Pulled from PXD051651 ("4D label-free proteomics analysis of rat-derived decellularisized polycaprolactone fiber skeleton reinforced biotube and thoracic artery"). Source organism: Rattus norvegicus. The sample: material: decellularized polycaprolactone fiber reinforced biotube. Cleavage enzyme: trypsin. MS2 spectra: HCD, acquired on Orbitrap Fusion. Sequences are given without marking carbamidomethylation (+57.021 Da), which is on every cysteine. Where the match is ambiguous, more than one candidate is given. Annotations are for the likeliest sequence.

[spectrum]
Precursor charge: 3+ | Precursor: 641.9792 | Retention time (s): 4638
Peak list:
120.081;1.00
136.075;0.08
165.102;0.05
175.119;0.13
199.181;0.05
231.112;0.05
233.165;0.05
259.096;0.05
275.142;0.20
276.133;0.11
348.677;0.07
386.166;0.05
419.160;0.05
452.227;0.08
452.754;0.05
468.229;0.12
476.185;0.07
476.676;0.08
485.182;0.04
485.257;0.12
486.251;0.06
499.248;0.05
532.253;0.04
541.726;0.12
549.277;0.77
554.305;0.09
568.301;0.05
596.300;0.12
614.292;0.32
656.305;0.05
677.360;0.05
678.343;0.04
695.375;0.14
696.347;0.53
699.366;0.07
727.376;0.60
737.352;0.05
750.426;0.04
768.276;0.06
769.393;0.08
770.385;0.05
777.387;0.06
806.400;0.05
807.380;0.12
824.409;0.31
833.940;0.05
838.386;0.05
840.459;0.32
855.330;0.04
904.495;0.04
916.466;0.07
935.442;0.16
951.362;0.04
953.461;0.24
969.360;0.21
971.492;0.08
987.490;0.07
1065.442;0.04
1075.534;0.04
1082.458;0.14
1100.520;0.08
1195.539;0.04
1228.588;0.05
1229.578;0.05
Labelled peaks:
175.119	y1 +R
452.227	y3 +YN
549.277	y4 +P
275.142	y4++
696.347	y5 +F
348.677	y5++
971.492	y7 +FQ
1229.578	y9 +EE
386.166	b4
596.300	b6 +PI
695.375	b7 +V
824.409	b8 +E
953.461	b9 +E
1100.520	b10 +F
1228.588	b11 +Q
532.253	y4-NH3
656.305	y10-NH3++
677.360	b7-H2O
678.343	b7-NH3
806.400	b8-H2O
807.380	b8-NH3
935.442	b9-H2O
276.133	internal-FQ
568.301	internal-PIVEE
120.081	imm(F)
136.075	imm(Y)
Peptide: SPNSPIVEEFQFPYNR
Confidence: 0.99
PTMs: none | Elemental formula: C88H126N22O27 | Monoisotopic mass: 1922.9163 Da | Mass error: -0.3 ppm | Explained intensity: 56% | Precursor neutral mass: 1922.916 Da